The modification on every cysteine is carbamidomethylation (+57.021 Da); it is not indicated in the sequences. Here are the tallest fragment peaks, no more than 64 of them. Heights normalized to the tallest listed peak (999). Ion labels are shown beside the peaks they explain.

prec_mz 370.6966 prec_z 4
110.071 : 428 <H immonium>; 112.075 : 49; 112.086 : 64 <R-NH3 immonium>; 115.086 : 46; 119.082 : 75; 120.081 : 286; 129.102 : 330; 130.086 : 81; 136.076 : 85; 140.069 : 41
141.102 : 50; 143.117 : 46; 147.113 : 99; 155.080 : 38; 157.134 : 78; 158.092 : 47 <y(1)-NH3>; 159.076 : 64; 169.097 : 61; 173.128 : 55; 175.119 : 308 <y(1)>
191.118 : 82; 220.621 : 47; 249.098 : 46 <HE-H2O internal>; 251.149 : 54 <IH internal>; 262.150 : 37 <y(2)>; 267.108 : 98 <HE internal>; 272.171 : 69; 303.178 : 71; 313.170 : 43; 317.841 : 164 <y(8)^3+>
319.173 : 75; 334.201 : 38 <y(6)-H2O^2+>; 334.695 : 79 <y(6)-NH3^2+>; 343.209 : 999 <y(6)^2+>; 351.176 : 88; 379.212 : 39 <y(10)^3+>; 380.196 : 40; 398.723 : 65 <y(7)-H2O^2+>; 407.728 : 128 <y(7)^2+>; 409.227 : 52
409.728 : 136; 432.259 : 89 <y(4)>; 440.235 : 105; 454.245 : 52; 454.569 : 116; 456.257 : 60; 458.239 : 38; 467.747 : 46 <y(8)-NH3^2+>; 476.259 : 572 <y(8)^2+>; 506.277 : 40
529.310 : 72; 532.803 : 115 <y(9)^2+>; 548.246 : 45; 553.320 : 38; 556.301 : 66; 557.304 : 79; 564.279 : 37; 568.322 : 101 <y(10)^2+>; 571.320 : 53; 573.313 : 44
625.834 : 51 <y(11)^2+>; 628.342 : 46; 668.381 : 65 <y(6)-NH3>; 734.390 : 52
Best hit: TQDAIHEPRGLSR
P(correct): 99%
Close rivals: none close
Theoretical neutral mass: 1478.7590 Da

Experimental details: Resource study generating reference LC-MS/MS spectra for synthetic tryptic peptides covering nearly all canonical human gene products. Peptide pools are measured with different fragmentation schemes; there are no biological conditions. Recorded for this sample: run type: standard. Spectra were acquired by HCD fragmentation. Origin: chemical peptide synthesis.